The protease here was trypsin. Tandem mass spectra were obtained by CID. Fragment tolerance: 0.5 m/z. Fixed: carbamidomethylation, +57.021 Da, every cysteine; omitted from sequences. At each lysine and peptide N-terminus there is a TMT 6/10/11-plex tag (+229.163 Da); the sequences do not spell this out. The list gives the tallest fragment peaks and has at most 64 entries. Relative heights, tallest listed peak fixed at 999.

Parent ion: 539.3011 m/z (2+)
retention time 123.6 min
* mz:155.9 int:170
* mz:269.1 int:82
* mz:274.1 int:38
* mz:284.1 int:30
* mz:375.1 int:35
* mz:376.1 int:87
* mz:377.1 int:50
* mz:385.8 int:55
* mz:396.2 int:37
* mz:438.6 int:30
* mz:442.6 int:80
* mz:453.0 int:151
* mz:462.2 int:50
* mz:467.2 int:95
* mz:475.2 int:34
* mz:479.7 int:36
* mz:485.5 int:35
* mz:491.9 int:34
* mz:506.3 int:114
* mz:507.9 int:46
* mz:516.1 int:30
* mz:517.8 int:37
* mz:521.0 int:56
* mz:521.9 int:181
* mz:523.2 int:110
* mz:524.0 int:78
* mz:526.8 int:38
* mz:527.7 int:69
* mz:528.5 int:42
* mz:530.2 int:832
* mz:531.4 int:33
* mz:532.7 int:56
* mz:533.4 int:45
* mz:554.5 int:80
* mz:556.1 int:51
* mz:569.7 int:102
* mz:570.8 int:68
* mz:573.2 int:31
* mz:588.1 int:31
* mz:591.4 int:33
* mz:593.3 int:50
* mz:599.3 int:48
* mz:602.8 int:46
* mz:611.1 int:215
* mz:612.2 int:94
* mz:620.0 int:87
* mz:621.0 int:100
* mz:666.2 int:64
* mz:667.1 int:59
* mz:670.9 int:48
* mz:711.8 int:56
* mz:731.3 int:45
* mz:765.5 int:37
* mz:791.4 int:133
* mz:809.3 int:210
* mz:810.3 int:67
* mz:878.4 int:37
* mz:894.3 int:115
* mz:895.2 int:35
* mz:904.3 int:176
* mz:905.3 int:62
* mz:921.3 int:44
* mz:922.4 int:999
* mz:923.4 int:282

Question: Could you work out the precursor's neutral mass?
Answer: 1076.588 Da, found by subtracting 1.00728 from the m/z and multiplying the difference by 2.

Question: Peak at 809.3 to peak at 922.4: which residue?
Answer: The separation is 113.1, consistent with leucine or isoleucine (L/I) at residue mass 113.1.

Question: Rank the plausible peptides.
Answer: FSFPTIH
Confidence in the match: 85%

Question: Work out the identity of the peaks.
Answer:
mz,ion
155.9,y1
269.1,y2
467.2,y4
530.2,prec-H2O(2+)
593.3,b3-H2O
611.1,b3
612.2,b3 M+1
791.4,b5-H2O
809.3,b5
810.3,b5 M+1
904.3,b6-H2O
905.3,b6-H2O M+1
922.4,b6
923.4,b6 M+1

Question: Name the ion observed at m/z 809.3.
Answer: The peak at m/z 809.3 comes from b5, that is, the first 5 residues (FSFPT), charge 1+.

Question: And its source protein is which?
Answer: Geranylgeranyl pyrophosphate synthase (GGPS1, O95749, Homo sapiens), residues 213 to 219; it is shared, with other genes numbering 1.

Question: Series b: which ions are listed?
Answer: b3, b5 and b6.

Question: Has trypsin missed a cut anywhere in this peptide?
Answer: No missed sites.